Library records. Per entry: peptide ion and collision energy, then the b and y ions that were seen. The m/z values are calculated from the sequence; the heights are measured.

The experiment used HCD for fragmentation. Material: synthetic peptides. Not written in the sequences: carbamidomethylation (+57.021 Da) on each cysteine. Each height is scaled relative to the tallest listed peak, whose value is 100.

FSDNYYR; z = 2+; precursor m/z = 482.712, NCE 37
817.348 ... 100 y6
615.289 ... 98 y4
730.315 ... 64 y5
175.119 ... 59 y1
338.182 ... 27 y2
501.246 ... 26 y3
235.108 ... 10 b2
350.135 ... 2 b3

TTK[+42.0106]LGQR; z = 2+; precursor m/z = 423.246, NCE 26
643.389 ... 100 y5
473.283 ... 97 y4
360.199 ... 76 y3
322.198 ... 38 y5^2+
203.103 ... 27 b2
372.722 ... 27 y6^2+
373.208 ... 17 b3
744.436 ... 9 y6
272.160 ... 8 b5^2+
303.178 ... 4 y2
486.292 ... 4 b4

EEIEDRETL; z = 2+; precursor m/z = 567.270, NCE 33
762.363 ... 100 y6
875.447 ... 72 y7
633.320 ... 50 y5
259.092 ... 27 b2
132.102 ... 17 y1
518.293 ... 13 y4
1004.490 ... 7 y8
233.150 ... 6 y2
372.177 ... 3 b3

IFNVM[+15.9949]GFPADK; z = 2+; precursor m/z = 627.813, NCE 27
994.466 ... 100 y9
430.230 ... 94 y4
781.355 ... 83 y7
261.160 ... 55 b2
634.320 ... 52 y6
375.203 ... 50 b3
880.423 ... 42 y8
571.271 ... 29 y10^2+
1141.535 ... 20 y10
497.737 ... 19 y9^2+
474.271 ... 12 b4
440.715 ... 11 y8^2+
825.396 ... 11 b7
621.307 ... 8 b5
147.113 ... 7 y1
262.140 ... 7 y2
333.177 ... 7 y3
577.298 ... 7 y5
678.328 ... 3 b6
391.181 ... 2 y7^2+
993.486 ... 1 b9
1108.513 ... 1 b10

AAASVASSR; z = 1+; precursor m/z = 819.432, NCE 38
175.119 ... 100 y1
214.119 ... 82 b3
262.151 ... 22 y2
558.288 ... 10 b7
606.321 ... 10 y6

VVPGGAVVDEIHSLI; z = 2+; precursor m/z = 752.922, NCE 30
653.854 ... 100 y13^2+
925.499 ... 16 y8
1306.700 ... 16 y13
469.277 ... 11 y4
481.277 ... 11 b6
199.144 ... 9 b2
826.430 ... 9 y7
1024.567 ... 8 y9
1209.647 ... 7 y12
245.186 ... 4 y2
582.361 ... 4 y5
1152.626 ... 4 y11
711.404 ... 3 y6
132.102 ... 2 y1
296.197 ... 2 b3
332.218 ... 2 y3
703.388 ... 2 y14^2+
580.345 ... 1 b7

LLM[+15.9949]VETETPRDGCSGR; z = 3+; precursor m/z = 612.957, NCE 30
732.331 ... 100 y13^2+
805.849 ... 89 y14^2+
682.797 ... 64 y12^2+
618.275 ... 35 y11^2+
503.230 ... 14 y9^2+
227.175 ... 12 b2
374.211 ... 10 b3
862.391 ... 9 y15^2+
536.225 ... 7 y5
567.751 ... 7 y10^2+
452.706 ... 6 y8^2+
175.119 ... 2 y1
473.279 ... 1 b4